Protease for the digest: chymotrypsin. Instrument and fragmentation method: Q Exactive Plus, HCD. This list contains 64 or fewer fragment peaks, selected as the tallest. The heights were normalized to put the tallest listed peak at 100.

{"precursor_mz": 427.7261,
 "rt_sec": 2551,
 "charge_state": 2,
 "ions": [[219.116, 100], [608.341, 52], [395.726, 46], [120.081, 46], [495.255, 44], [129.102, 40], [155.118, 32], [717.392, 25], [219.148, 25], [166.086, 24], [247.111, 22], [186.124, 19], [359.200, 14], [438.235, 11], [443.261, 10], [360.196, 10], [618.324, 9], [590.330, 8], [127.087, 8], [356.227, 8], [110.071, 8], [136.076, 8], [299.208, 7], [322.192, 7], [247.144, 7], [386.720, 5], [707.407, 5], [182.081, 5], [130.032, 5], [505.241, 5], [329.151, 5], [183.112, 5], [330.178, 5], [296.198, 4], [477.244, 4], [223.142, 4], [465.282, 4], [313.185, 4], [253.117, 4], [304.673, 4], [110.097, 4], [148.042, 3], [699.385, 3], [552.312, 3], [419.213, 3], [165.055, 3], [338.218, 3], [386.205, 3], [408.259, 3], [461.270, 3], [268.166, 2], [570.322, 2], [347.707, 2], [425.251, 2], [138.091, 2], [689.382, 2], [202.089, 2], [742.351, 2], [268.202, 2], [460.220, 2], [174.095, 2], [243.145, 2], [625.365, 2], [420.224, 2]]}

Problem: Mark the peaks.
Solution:
y1 +F 166.086
y2 +S 253.117
y4 +KG 438.235
y5 +G 495.255
y6 +L 608.341
y6++ 304.673
y7 +V 707.407
b2 +M[Oxidation]V 247.111
b3 +L 360.196
y4-H2O 420.224
y5-H2O 477.244
y6-H2O 590.330
b2-CH4SO 183.112
b3-CH4SO 296.198
b7-CH4SO 625.365
a2 219.116
precursor-CH4SO++ 395.726
precursor-NH3++ 419.213
int. GK 186.124
int. GKG 243.145
int. LGK 299.208
int. GKGS 330.178
int. LGKG 356.227
Imm-F 120.081

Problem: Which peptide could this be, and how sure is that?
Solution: M[Oxidation]VLGKGSF
Conf.: firm

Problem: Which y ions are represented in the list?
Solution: y1, y2, y4, y5, y6 and y7.